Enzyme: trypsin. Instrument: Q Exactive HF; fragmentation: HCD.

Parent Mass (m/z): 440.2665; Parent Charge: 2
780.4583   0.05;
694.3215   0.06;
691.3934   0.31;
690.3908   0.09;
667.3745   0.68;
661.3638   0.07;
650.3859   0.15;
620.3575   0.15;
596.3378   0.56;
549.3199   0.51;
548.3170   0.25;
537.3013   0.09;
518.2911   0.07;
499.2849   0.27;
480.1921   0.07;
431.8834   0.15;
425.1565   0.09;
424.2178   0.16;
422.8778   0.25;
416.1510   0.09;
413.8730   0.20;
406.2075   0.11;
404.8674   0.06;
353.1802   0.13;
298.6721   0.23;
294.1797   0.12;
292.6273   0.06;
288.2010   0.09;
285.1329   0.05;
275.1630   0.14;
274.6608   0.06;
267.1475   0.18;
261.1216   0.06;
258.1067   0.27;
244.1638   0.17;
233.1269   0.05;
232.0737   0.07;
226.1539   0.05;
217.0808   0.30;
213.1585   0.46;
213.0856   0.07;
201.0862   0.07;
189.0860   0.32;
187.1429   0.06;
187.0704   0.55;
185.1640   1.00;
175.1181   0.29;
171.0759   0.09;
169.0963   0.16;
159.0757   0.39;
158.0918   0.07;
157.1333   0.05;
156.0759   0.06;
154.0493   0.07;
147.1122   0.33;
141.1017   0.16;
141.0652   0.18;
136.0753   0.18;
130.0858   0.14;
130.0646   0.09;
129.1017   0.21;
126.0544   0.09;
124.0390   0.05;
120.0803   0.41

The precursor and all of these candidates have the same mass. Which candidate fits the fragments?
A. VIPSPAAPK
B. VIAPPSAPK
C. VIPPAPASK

Choice B (VIAPPSAPK). Matched b and y ions: 5 for A, 8 for B and 4 for C.

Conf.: very strong
Fragment annotation: y1 = 147.11, y2 = 244.16, y5 = 499.28, y6 = 596.34, y6 2+ = 298.67, y7 = 667.37, y8 = 780.46, b2 = 213.16, y1-H2O = 129.10, y1-NH3 = 130.09, y2-H2O = 226.15, a2 = 185.16, APPS internal = 353.18